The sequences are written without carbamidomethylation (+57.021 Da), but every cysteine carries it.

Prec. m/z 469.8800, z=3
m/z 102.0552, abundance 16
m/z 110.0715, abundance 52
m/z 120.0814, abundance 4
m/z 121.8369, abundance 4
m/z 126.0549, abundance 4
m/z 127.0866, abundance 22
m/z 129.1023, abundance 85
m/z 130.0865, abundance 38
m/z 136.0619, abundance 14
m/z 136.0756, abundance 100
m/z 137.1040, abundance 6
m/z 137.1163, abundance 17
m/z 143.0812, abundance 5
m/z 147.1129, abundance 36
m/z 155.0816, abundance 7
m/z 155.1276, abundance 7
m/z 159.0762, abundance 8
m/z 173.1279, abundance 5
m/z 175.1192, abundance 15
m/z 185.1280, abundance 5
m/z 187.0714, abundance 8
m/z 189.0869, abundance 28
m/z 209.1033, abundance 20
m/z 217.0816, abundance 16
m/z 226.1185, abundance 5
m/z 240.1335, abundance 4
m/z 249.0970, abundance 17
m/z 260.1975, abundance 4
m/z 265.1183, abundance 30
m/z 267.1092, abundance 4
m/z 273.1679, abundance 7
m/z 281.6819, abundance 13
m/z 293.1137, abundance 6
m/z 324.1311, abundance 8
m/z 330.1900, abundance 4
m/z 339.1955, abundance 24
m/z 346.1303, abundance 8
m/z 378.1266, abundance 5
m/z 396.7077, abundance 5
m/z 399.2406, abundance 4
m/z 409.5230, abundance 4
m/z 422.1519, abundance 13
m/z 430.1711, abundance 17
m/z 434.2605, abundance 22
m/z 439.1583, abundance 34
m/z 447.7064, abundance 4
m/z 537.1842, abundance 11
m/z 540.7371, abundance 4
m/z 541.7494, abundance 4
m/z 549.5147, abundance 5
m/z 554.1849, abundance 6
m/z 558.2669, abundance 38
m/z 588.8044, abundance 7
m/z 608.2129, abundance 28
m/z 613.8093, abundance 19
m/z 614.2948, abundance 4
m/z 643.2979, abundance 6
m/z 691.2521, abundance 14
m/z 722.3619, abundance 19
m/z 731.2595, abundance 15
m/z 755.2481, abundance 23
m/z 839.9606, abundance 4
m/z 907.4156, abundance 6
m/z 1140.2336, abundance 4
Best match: YEHAN[Deamidated]DDKSSLK
Posterior probability: 90%
Mods: deamidation on N5
Elemental formula: C59H90N16O24
Calculated monoisotopic mass: 1406.6314 Da
Precursor mass error: -9.4 ppm
Matched intensity: 62%
Cleavages seen: 8 of 11
Taxon: Homo sapiens
Order taken from the database: Y1-E2, A4-N5
Annotated peaks: immonium E at 102.0552 | immonium H at 110.0715 | y(1)-H2O at 129.1023 | y(1)-NH3 at 130.0865 | immonium Y at 136.0756 | y(1) at 147.1129 | internal-AN[Deamidated]-CO at 159.0762 | internal-AN[Deamidated] at 187.0714 | internal-HA at 209.1033 | internal-EH-H2O at 249.0970 | y(2) at 260.1975 | a(2) at 265.1183 | internal-EH at 267.1092 | y(5)-NH3^2+ at 273.1679 | y(5)^2+ at 281.6819 | b(2) at 293.1137 | internal-HAN[Deamidated] at 324.1311 | y(6)-H2O^2+ at 330.1900 | y(6)^2+ at 339.1955 | y(7)^2+ at 396.7077 | b(3) at 430.1711 | y(4) at 434.2605 | internal-HAN[Deamidated]D at 439.1583 | y(10)^2+ at 558.2669 | b(6) at 731.2595

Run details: The sample is from Homo sapiens. Digest: trypsin. Acquired with HCD fragmentation.